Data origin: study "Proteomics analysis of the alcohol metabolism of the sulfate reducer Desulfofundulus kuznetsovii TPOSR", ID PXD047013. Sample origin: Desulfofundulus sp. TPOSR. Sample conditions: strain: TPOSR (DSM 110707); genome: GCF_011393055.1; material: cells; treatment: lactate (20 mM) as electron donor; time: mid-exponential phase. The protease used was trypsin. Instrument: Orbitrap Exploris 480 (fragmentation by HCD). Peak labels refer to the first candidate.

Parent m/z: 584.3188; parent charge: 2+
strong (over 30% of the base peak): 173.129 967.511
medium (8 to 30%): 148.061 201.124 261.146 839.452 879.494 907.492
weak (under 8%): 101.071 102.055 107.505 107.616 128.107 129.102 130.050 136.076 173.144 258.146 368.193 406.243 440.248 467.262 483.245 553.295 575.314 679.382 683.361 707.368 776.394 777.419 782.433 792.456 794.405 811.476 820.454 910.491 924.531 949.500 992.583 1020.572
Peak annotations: none
Suggested sequence: unknown